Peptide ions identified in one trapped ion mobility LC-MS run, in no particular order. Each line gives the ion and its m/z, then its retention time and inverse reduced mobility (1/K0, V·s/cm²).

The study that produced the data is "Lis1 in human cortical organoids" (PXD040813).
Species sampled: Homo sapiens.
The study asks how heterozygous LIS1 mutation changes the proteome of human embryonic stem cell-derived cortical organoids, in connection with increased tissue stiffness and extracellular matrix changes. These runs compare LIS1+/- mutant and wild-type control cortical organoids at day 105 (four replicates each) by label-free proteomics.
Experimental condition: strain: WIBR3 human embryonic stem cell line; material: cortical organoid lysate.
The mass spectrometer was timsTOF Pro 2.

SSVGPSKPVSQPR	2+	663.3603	8.4	0.941
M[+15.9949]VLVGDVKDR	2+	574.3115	17.3	0.893
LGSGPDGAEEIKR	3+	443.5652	14.4	0.713
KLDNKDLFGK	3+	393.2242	16.6	0.719
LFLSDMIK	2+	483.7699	60.2	0.797
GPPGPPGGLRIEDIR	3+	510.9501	44.4	0.741
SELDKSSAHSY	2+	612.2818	8.9	0.900
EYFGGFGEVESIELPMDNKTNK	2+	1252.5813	68.7	1.262
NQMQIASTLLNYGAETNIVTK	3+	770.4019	72.1	0.954
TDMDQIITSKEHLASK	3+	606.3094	35.3	0.823
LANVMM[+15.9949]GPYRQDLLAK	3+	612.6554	47.2	0.835
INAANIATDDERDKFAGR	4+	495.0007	30.2	0.770
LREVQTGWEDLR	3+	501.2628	38.9	0.755
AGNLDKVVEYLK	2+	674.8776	48.9	0.986
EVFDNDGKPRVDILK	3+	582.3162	40.7	0.892
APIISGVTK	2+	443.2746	25.0	0.767
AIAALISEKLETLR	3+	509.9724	61.3	0.778
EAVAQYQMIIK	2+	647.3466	45.8	0.915
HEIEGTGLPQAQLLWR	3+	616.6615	58.9	0.791
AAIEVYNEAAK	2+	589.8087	26.3	0.885
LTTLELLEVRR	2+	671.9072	51.5	0.976
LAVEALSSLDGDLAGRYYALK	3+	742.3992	71.0	0.955
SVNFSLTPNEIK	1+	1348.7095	50.6	1.543
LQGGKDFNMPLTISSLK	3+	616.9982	57.3	0.786
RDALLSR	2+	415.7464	9.6	0.766
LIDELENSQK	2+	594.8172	28.7	0.889
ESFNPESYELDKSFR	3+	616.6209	49.9	0.859
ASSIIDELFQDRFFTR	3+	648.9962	83.7	0.804
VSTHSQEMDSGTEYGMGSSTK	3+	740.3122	21.0	0.871
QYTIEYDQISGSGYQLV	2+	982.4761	71.0	1.107
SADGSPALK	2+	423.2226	7.3	0.739
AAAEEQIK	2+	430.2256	5.8	0.753
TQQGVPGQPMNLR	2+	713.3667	30.4	0.951
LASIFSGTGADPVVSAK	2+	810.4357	55.5	1.010
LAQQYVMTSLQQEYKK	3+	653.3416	43.6	0.909
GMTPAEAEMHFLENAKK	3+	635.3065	47.9	0.835
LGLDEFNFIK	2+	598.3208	70.2	0.870
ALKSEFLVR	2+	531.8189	27.9	0.859
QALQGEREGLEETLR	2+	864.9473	32.4	1.058
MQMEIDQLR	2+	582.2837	43.2	0.874
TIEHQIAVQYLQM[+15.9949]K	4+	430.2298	13.8	0.709
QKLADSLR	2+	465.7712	9.9	0.804
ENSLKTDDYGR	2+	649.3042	10.0	0.897
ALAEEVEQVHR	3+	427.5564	23.1	0.691
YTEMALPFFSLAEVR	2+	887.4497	90.1	1.054
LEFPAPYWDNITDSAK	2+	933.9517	71.5	1.092
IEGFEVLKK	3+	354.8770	33.2	0.670
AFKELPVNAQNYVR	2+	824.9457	42.8	1.019
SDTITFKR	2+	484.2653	12.8	0.790
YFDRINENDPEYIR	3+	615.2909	42.0	0.825
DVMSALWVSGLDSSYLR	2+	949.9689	90.2	1.090
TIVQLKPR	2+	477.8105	16.4	0.844
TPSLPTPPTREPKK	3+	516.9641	20.7	0.743
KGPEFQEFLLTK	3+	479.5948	52.5	0.732
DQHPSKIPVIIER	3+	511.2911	31.7	0.755
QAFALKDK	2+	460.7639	10.9	0.798
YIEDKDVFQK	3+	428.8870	24.8	0.692
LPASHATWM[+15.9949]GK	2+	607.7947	14.1	0.887
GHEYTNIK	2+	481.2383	4.2	0.818